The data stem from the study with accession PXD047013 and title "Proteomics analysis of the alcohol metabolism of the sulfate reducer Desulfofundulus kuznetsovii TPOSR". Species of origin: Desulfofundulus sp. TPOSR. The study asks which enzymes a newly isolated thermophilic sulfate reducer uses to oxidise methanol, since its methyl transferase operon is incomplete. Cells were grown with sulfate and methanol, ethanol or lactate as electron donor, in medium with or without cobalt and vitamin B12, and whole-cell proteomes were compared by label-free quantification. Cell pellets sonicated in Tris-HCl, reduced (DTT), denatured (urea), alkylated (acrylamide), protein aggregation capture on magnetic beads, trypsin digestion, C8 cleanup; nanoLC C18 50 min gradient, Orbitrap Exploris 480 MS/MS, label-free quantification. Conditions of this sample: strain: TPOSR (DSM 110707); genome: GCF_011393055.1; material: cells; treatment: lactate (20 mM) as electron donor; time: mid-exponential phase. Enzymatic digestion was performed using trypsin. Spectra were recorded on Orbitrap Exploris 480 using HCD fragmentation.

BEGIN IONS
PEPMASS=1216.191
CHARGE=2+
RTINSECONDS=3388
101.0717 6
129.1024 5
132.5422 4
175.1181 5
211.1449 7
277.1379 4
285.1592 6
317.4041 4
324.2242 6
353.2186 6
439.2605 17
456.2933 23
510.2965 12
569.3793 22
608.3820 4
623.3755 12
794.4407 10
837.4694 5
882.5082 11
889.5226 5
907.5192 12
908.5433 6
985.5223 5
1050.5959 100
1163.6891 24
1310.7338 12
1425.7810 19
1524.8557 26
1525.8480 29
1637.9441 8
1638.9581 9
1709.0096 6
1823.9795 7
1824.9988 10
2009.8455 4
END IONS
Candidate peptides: {"GVQPLLDAIVDFLPAPTDIPAIR": "99%"}
Modifications: none; Explained intensity: 87%; Bonds covered: 12 of 22
Annotation:
ion	m/z
y10	1050.5959
y14 isotope	1525.8480
y14	1524.8557
y11	1163.6891
y4	456.2933
y5	569.3793
y13	1425.7810
y4-NH3	439.2605
internal PLLDAI	623.3755
y12	1310.7338
b9	907.5192
internal PLLDA	510.2965
y8	882.5082
b8	794.4407
y15 isotope	1638.9581
y15	1637.9441
y17	1823.9795
internal PL	211.1449
b3	285.1592
Q immonium	101.0717
b9-H2O	889.5226
y1	175.1181
a2	129.1024
b6	608.3820